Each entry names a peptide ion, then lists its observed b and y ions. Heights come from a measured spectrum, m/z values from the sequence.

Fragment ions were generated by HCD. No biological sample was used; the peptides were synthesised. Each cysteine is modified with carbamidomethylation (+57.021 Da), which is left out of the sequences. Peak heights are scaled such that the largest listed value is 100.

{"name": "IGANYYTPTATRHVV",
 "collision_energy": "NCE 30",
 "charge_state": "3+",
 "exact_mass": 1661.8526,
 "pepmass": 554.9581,
 "masses": [171.1128, 217.1547, 242.1499, 341.7034, 354.2136, 356.1928, 392.2272, 440.7536, 491.2774, 510.3147, 519.2562, 572.8091, 611.3624, 654.3408, 655.3304, 682.3995, 711.3622, 723.8599, 746.8808, 775.3915, 783.4471, 880.4999, 981.5476, 1144.6110, 1307.6743],
 "heights": [50, 6, 12, 1, 3, 7, 2, 81, 37, 4, 10, 24, 11, 21, 4, 15, 16, 6, 12, 53, 14, 100, 30, 15, 2],
 "ann": ["b2", "y2", "b3", "y6++", "y3", "b4", "y7++", "y8++", "y9++", "y4", "b5", "y10++", "y5", "y11++", "b12++", "y6", "y12++", "b13++", "y13++", "y14++", "y7", "y8", "y9", "y10", "y11"]}

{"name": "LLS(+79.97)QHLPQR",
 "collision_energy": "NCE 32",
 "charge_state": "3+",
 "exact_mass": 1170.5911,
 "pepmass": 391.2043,
 "masses": [175.1190, 200.6188, 227.1754, 303.1775, 325.6903, 400.2303, 513.3143, 650.3733, 778.4318],
 "heights": [21, 3, 3, 4, 14, 100, 39, 17, 1],
 "ann": ["y1", "y3++", "b2", "y2", "y5++", "y3", "y4", "y5", "y6"]}

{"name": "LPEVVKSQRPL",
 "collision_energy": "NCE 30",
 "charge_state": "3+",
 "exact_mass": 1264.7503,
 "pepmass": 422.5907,
 "masses": [211.1441, 257.1608, 300.6768, 340.1867, 364.7243, 414.2585, 439.2551, 463.7927, 513.3143, 519.3087, 528.3140, 538.3235, 567.8351, 576.8404, 600.3464, 728.4413, 827.5098, 926.5782, 1055.6207],
 "heights": [14, 70, 18, 7, 21, 18, 7, 36, 92, 30, 59, 3, 7, 100, 87, 55, 32, 12, 4],
 "ann": ["b2", "y4++", "y5++", "b3", "y6++", "y7++", "b4", "y8++", "y4", "b9++", "y9++", "b5", "b10++", "y10++", "y5", "y6", "y7", "y8", "y9"]}

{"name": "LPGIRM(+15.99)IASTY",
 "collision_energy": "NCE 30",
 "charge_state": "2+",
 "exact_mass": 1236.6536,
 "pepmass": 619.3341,
 "masses": [182.0812, 211.1441, 283.1288, 342.6967, 370.1609, 399.2387, 434.7573, 478.2733, 554.2820, 562.7921, 797.4702, 868.5073, 955.5394, 1027.5240, 1056.5870, 1124.5769],
 "heights": [60, 16, 68, 10, 15, 15, 30, 17, 11, 100, 17, 63, 47, 29, 24, 17],
 "ann": ["y1", "b2", "y2", "b6++", "y3", "b7++", "b8++", "b9++", "y5", "y10++", "b7", "b8", "b9", "y9", "b10", "y10"]}

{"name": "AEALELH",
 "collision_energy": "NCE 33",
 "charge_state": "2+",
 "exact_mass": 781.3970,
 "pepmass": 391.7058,
 "masses": [156.0768, 201.0870, 256.1474, 269.1608, 272.1241, 398.2034, 511.2875, 582.3246, 711.3672],
 "heights": [100, 51, 3, 37, 5, 16, 11, 22, 3],
 "ann": ["y1", "b2", "y4++", "y2", "b3", "y3", "y4", "y5", "y6"]}